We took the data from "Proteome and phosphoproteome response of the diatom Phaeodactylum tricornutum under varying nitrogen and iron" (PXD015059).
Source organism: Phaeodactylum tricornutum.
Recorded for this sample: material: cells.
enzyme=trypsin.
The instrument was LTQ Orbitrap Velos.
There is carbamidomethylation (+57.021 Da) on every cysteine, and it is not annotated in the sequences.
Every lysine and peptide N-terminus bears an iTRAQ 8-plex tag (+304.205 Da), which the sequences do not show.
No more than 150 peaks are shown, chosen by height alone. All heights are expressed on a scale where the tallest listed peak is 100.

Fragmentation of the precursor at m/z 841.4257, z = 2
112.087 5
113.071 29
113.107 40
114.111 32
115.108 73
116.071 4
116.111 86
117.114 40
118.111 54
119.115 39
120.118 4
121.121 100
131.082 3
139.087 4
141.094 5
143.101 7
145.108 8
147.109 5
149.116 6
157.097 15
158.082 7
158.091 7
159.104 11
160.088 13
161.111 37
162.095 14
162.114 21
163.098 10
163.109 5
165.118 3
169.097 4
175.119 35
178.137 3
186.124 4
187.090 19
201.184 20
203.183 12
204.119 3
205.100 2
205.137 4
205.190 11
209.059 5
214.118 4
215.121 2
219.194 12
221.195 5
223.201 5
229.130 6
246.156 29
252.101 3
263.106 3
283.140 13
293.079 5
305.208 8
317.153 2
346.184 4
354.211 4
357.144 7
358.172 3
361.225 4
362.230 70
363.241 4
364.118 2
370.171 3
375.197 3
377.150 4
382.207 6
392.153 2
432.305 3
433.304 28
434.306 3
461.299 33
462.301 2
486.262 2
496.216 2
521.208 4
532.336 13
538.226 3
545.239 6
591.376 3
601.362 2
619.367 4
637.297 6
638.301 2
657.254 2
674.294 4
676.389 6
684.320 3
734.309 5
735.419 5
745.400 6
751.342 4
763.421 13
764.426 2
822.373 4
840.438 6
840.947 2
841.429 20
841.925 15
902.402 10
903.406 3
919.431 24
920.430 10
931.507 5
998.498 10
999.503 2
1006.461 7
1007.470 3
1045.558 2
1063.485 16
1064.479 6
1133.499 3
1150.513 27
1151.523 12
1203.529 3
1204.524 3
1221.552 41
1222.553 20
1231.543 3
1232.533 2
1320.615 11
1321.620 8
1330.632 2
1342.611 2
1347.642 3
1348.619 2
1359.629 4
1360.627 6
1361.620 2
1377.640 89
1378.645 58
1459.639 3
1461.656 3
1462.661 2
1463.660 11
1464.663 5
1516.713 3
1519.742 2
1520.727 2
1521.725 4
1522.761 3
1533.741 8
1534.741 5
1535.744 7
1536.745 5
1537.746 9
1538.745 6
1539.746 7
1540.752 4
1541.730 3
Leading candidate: GVASGSPANVM(diox)EAR
Certainty: 90%
Matched intensity: 62%; Bond coverage: 13 of 13; Precursor neutral mass: 1680.837 Da
Fragment assignments:
tag reporter 121.121
tag reporter 116.111
tag reporter 115.108
b1 362.230
tag reporter 118.111
y12 1221.552
tag reporter 117.114
tag reporter 113.107
tag reporter 119.115
y1 175.119
b2 461.299
tag reporter 114.111
y2 246.156
a2 433.304
y11 1150.513
y8 919.431
precursor^2 841.429
y12+i 1222.553
y10 1063.485
precursor^2+i 841.925
b6 763.421
PAN internal 283.140
b3 532.336
y11+i 1151.523
y13 1320.615
y8+i 920.430
y8-17 902.402
y13+i 1321.620
y1-17 158.091
y9 1006.461
PANV internal 382.207
y5 637.297
b6-18 745.400
y10+i 1064.479
b5 676.389
PANVM(diox) internal 545.239
y2-17 229.130
M(diox)E internal 293.079
imm(R-17) 112.087
b8 931.507
y6-17 734.309
tag reporter 120.118
PA internal 169.097
NV-28 internal 186.124
y4-17 521.208
b4 619.367
NV internal 214.118
y6 751.342
NVM(diox) internal 377.150
y7 822.373
y3 375.197
y8-17+i 903.406
y9+i 1007.470
a4 591.376
y4 538.226
y12-17 1204.524
a2+i 434.306
y12-18 1203.529
VM(diox) internal 263.106
y11-17 1133.499
SPAN internal 370.171
y3-17 358.172
b2+i 462.301
b9 1045.558
y5+i 638.301
M(diox)EA internal 364.118
b6+i 764.426
b4-18 601.362